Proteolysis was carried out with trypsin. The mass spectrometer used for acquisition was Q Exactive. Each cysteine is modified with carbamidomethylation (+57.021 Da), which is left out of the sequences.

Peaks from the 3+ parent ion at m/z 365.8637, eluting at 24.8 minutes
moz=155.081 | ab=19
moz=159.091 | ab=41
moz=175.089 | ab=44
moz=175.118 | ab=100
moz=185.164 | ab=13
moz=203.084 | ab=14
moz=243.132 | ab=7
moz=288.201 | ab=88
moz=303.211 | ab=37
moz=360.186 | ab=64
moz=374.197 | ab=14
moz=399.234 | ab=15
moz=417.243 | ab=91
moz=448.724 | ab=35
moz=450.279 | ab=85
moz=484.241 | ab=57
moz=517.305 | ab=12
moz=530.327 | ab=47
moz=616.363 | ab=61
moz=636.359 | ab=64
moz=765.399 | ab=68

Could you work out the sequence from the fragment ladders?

The 3+ precursor at m/z 365.8637 corresponds to a neutral mass of 1094.569 Da.

y series | from C-terminus | start H2O + H+ (19.018):
y1 175.118: +156.100 = R
y2 303.211: +128.093 = K
y3 450.279: +147.068 = F
y4 636.359: +186.080 = W
y5 765.399: +129.040 = E
MH+ - last y ion: 330.18 = a stretch of undetermined residues

Reading, N- to C-terminus: {330.18}EWFKR (unresolved stretches are given as masses).

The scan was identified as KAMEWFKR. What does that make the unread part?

330.18 Da is KAM, whose residues add up to 330.173.
Whole peptide: calculated 1094.570 Da, measured 1094.569.

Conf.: very strong
Fragment assignments: 175.118: y1 | 450.279: y3 | 765.399: y5 | 636.359: y4 | 360.186: p-NH3+++ | 484.241: y7++ | 175.089: int AM-CO | 159.091: imm(W) | 303.211: y2 | 448.724: y6++ | 203.084: int AM | 374.197: y5-H2O++